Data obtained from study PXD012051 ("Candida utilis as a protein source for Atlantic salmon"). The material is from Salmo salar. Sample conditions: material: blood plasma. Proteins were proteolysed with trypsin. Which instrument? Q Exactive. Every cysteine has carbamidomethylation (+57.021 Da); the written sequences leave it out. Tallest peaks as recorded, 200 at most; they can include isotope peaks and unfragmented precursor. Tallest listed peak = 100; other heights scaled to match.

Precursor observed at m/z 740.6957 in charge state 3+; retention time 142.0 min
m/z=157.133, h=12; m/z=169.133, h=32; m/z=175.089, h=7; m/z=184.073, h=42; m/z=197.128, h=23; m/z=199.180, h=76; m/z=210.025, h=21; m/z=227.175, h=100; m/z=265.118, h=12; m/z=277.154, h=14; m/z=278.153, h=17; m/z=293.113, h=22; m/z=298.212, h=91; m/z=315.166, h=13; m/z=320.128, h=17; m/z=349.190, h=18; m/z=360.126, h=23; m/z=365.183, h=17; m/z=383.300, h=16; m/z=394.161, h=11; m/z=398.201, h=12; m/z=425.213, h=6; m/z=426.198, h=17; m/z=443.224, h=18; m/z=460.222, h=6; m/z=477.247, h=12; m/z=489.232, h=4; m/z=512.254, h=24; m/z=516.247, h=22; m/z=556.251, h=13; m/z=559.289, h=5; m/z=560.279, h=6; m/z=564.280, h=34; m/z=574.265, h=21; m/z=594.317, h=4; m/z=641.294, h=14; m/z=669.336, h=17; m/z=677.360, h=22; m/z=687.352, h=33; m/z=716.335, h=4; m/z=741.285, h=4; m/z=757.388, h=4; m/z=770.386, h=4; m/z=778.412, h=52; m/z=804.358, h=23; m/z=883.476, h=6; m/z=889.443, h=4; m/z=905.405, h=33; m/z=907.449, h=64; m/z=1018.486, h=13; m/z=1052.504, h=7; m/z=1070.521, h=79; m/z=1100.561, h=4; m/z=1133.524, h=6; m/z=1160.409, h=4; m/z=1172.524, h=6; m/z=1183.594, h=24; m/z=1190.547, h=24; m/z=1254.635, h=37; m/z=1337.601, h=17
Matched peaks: 278.153 y2, 315.166 int SNI, 365.183 y3, 394.161 int TYE, 425.213 b4-H2O, 426.198 b4-NH3, 443.224 b4, 512.254 y4, 516.247 int PVFGD, 556.251 b5-H2O, 574.265 b5, 641.294 y5, 669.336 b6-H2O, 687.352 b6, 804.358 y6, 883.476 b8, 889.443 y15++, 905.405 y7, 1018.486 y8, 1070.521 b10-NH3, 1133.524 y9, 1172.524 y10-H2O, 1190.547 y10, 1337.601 y11
Possible identities:
* QSNIMIPVFGDLTYEFSMK (99%)
Mods: none | Calculated mass: 2219.0643 Da | Intensity explained: 35% | Bonds covered: 13 of 18 | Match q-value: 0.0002 | Organism: Salmo salar | Neutral mass: 2219.065 Da | Specificity: one end was not made by the enzyme